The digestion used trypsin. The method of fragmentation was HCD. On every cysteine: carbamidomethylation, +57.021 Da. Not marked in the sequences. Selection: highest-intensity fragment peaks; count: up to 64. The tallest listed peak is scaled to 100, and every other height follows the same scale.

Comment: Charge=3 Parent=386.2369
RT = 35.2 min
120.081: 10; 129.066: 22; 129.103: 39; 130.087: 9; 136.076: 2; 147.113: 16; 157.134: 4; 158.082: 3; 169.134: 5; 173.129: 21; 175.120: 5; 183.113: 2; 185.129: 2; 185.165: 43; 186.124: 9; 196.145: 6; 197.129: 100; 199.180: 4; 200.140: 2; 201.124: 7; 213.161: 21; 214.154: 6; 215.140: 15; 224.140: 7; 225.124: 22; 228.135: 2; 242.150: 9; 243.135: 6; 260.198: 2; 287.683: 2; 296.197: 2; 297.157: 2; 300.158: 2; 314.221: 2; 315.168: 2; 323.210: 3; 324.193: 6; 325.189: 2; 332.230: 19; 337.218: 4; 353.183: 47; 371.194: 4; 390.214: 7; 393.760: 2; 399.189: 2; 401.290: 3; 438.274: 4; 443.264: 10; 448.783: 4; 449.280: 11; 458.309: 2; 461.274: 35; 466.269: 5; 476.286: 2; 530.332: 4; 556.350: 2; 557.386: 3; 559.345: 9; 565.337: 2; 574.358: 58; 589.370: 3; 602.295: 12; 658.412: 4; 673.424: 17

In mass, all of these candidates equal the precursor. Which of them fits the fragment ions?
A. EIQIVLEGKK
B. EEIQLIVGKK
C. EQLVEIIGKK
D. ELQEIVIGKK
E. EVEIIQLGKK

(A)
b and y ions matched: 10 for A, 2 for B, 4 for C, 5 for D and 2 for E.

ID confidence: almost certain, 99%
Peak identities:
y(1) 147.113
y(3) 332.230
y(4) 461.274
y(5) 574.358
y(5)(2+) 287.683
y(6) 673.424
y(6)(2+) 337.218
y(7)(2+) 393.760
b(2) 243.135
b(3) 371.194
y(1)-H2O 129.103
y(1)-NH3 130.087
y(3)-H2O 314.221
y(4)-H2O 443.264
y(5)-H2O 556.350
y(8)-H2O(2+) 448.783
y(8)-NH3(2+) 449.280
b(2)-H2O 225.124
b(3)-H2O 353.183
b(4)-H2O 466.269
b(5)-H2O 565.337
a(2) 215.140
int. IV-CO 185.165
int. GK 186.124
int. IV 213.161
int. IQ-CO 214.154
int. IQ 242.150
int. EGK-H2O 297.157
int. LEG 300.158
int. EGK 315.168